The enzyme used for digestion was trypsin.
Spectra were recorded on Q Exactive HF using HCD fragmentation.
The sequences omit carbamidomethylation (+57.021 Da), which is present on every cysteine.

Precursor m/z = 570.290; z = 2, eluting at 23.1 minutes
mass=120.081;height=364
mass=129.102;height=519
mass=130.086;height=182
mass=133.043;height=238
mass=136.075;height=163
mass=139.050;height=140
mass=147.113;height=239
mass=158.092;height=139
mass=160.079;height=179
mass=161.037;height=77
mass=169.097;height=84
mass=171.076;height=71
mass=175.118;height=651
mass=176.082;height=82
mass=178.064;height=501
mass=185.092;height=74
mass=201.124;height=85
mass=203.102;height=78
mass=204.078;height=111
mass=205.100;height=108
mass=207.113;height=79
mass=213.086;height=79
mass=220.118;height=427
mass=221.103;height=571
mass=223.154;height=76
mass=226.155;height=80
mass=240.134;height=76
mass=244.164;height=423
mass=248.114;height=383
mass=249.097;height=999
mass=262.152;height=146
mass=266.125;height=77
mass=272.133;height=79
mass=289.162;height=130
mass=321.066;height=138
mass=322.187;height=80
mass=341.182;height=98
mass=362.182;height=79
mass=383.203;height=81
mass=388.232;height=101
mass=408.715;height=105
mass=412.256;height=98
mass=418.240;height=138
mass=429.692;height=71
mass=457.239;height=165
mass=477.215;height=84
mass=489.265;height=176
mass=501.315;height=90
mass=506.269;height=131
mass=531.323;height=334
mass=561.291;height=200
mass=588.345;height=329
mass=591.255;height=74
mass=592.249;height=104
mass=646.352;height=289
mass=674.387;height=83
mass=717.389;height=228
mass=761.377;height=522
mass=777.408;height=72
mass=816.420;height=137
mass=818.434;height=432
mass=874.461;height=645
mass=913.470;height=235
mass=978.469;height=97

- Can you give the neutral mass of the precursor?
  Taking the proton mass 1.00728 off the m/z and then multiplying by 2 gives 1138.565 Da.

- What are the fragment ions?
  * 175.118 = y1
* 418.240 = y4
* 531.323 = y5
* 646.352 = y6
* 761.377 = y7
* 874.461 = y8
* 506.269 = y9²⁺
* 266.125 = b2
* 158.092 = y1-NH3
* 248.114 = b2-H2O
* 249.097 = b2-NH3
* 362.182 = b3-NH3
* 591.255 = b5-H2O
* 561.291 = p-H2O²⁺

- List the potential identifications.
  QHLDDITAAR
Estimated confidence: near certain
Further peaks fit a co-eluting peptide: CCTESLVNR (2+), giving y2 289.162, b2 321.066, y3 388.232, y4 501.315, y5 588.345, y6 717.389, y7 818.434, y8 978.469